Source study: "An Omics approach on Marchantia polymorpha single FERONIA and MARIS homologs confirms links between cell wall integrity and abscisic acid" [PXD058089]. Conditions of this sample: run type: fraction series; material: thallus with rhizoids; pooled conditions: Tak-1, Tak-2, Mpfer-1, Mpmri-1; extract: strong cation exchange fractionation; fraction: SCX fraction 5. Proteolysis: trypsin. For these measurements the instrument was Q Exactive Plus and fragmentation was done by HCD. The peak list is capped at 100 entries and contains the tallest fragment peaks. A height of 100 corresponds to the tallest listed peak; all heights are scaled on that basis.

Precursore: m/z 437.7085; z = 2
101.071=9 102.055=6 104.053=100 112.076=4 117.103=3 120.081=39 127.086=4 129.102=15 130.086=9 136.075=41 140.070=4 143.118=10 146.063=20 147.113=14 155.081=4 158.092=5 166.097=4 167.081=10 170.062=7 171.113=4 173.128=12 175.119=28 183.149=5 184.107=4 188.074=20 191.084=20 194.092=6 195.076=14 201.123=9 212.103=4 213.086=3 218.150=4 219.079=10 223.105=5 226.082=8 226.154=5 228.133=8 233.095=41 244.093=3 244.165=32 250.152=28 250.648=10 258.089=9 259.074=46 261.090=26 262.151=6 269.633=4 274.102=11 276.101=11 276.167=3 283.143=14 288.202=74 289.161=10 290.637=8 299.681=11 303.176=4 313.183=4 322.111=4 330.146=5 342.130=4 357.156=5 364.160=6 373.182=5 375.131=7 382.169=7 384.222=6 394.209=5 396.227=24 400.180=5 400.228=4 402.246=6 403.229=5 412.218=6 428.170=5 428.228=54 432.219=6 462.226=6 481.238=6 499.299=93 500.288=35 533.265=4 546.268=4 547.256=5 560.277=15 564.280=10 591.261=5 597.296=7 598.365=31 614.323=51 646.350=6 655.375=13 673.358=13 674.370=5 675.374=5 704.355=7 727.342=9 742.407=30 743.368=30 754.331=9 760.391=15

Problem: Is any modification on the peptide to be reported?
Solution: No modification to report.

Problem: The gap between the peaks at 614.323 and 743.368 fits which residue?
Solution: Gap 129.045: glutamate (E), residue mass 129.043.

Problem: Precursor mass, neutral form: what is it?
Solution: Taking the proton mass 1.00728 off the m/z and then multiplying by 2 gives 873.402 Da.

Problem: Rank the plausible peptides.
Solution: MENPDLR - near certain

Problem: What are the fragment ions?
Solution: {"Imm-E": 102.055, "Imm-M": 104.053, "y1-NH3+": 158.092, "y1+": 175.119, "a2+": 233.095, "y4++": 250.648, "b2+": 261.090, "y2+": 288.202, "b3+": 375.131, "y3+": 403.229, "y4+": 500.288, "y5-NH3+": 597.296, "y5+": 614.323, "y6+": 743.368}
Probably mixed in: QM[+15.9949]VPLGGR (2+), giving b2+ 276.101, y3+ 289.161, y4+ 402.246, y5+ 499.299, y6+ 598.365